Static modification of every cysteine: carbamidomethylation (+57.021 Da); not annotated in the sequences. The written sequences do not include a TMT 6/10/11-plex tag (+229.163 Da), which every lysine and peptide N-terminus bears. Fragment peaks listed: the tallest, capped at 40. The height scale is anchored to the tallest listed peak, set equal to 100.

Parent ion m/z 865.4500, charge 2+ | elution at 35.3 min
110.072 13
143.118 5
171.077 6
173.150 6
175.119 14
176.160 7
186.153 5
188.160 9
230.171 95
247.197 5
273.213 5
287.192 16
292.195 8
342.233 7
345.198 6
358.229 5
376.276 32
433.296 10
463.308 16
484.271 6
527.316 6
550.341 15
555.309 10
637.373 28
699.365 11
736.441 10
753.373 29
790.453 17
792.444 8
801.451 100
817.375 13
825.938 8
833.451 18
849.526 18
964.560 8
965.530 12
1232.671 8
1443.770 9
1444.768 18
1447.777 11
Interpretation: GM(+15.99)GGAM(+15.99)DLVSSSK
Estimated probability: 99%
Formula: C65[13C]8H126N16[15N]2O25S2; Theoretical neutral mass: 1728.8792 Da
Fragment annotation: cleaved tag at 230.171; y1+ at 376.276; y4+ at 637.373; y6+ at 849.526; parent-CH4SO++ at 833.451; y2+ at 463.308; b1+ at 287.192; y3+ at 550.341; b7-CH4SO+ at 817.375; b5-CH4SO+ at 555.309; y5+ at 736.441; y11-CH4SO+ at 1232.671; y7+ at 964.560; b4-CH4SO+ at 484.271

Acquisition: Species of origin: Mus musculus. Experimental condition: material: skeletal muscle. Digest: trypsin. Spectrometer: Q Exactive HF.